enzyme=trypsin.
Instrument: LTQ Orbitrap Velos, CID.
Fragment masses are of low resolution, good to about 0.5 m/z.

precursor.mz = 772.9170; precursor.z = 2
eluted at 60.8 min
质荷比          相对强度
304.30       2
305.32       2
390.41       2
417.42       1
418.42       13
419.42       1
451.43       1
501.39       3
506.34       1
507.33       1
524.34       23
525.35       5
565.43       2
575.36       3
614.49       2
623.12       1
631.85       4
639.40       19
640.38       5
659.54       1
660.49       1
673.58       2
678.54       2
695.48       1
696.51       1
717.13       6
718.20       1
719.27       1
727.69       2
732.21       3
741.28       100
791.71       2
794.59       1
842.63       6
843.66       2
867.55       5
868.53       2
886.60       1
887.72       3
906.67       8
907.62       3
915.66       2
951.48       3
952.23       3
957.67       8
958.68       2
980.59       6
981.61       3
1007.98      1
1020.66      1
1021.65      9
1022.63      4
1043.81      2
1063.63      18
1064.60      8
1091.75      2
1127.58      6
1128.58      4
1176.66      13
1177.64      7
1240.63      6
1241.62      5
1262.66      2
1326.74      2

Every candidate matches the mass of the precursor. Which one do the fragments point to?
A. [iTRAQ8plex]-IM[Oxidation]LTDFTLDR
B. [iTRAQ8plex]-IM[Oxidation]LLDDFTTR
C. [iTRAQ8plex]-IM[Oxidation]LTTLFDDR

Final answer: B, [iTRAQ8plex]-IM[Oxidation]LLDDFTTR. In terms of matched b and y ions, the counts are 6 for A, 11 for B and 6 for C.

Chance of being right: 0.99
Fragment matches: 524.34 y4 | 639.40 y5 | 867.55 y7 | 980.59 y8 | 1127.58 y9 | 418.42 b1 | 565.43 b2 | 678.54 b3 | 906.67 b5 | 1021.65 b6 | 390.41 a1 | 419.42 b1 iso1 | 525.35 y4 iso1 | 640.38 y5 iso1 | 868.53 y7 iso1 | 907.62 b5 iso1 | 981.61 y8 iso1 | 1022.63 b6 iso1 | 1128.58 y9 iso1